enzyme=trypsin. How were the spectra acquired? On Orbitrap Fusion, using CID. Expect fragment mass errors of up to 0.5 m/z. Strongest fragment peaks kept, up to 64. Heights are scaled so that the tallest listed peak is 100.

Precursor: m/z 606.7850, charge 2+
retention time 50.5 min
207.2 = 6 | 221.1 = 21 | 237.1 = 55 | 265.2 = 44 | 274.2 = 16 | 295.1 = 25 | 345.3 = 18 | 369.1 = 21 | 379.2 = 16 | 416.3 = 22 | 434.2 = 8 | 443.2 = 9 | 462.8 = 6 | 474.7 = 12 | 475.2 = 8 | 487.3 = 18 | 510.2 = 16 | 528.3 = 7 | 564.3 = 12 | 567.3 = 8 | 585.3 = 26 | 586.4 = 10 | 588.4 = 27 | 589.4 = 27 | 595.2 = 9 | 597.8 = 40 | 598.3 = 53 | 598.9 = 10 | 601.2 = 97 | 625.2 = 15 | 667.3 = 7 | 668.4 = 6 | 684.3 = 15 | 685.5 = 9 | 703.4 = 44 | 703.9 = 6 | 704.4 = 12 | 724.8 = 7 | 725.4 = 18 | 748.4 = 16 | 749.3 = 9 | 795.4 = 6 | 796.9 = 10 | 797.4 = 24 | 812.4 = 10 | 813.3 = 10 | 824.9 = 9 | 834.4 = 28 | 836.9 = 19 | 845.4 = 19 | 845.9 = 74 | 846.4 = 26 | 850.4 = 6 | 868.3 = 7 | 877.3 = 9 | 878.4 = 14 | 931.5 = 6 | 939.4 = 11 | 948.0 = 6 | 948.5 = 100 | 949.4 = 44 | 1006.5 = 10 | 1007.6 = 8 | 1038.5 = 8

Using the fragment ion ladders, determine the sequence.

Precursor m/z 606.7850 at 2+ works out to 1211.555 Da neutral mass.

y ladder (C-terminus first), start = water + proton (19.018):
y2 274.2: +255.2 = possibly R + V (order not shown)
y3 345.3: +71.1 = A
y4 416.3: +71.0 = A
y5 487.3: +71.0 = A
y6 588.4: +101.1 = T
y7 703.4: +115.0 = D
y8 834.4: +131.0 = M
y9 948.5: +114.1 = N
From the last y ion to the whole peptide (MH+): 264.1 = possibly T + Y (order not shown)

b series, N-terminal end first, starting from the mass of a proton (1.007):
b2 265.2: +264.2 = possibly T + Y (order not shown)
b3 379.2: +114.0 = N
b4 510.2: +131.0 = M
b5 625.2: +115.0 = D
b7 797.4: +172.2 = possibly A + T, or D + G (order not shown)
b8 868.3: +70.9 = A
b9 939.4: +71.1 = A
b10 1038.5: +99.1 = V
Subtracting water and the last b ion from MH+: 156.1 = R

Reading, N- to C-terminus: [264.2]NMDTAAAVR (unresolved stretches are given as masses).

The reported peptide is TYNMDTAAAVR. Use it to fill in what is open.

Gap 264.2 -> TY (264.111)
The peptide's calculated mass is 1211.560 Da.

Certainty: almost certain
Peak labels: a2+ = 237.1; b2+ = 265.2; y2+ = 274.2; y3+ = 345.3; b3+ = 379.2; y4+ = 416.3; y9++ = 475.2; y5+ = 487.3; b4+ = 510.2; y6+ = 588.4; prec-H2O++ = 597.8; b5+ = 625.2; y7+ = 703.4; b7+ = 797.4; y8+ = 834.4; b8-H2O+ = 850.4; b8+ = 868.3; y9-NH3+ = 931.5; b9+ = 939.4; y9+ = 948.5; y9+ iso1 = 949.4; b10+ = 1038.5